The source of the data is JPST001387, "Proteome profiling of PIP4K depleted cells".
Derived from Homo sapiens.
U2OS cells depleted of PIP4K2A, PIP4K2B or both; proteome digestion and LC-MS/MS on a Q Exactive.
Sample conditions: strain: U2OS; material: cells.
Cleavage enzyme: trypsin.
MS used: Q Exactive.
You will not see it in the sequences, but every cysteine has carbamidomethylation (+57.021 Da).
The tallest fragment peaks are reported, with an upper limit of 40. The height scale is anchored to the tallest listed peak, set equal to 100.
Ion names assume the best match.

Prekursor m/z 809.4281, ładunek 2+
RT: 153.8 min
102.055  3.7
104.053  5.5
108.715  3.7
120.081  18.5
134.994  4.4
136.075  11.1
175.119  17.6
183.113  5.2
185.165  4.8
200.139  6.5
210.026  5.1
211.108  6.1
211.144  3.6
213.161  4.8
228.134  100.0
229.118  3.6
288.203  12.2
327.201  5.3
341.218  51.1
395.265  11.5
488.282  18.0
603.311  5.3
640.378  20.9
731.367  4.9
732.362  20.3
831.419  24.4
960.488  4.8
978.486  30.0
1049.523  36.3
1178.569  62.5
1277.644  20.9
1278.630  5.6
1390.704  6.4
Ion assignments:
| m/z | ion |
|---|---|
| 102.055 | imm(E) |
| 120.081 | imm(F) |
| 175.119 | y(1) |
| 185.165 | int. LV-CO |
| 200.139 | a(2) |
| 211.108 | b(2)-NH3 |
| 213.161 | int. LV |
| 228.134 | b(2) |
| 229.118 | int. VE |
| 288.203 | y(2) |
| 327.201 | int. NLV |
| 341.218 | b(3) |
| 488.282 | y(4) |
| 603.311 | y(5) |
| 732.362 | y(6) |
| 831.419 | y(7) |
| 960.488 | y(8)-H2O |
| 978.486 | y(8) |
| 1049.523 | y(9) |
| 1178.569 | y(10) |
| 1277.644 | y(11) |
| 1390.704 | y(12) |
Possible identities: {"LNLVEAFVEDAELR": 0.99}
Mods: none
Molecular formula: C72H116N18O24
Mass error: +0.4 ppm
Bonds covered: 11 of 13
Species: Homo sapiens
Residues whose order the peaks leave open: L1-N2, A11-E12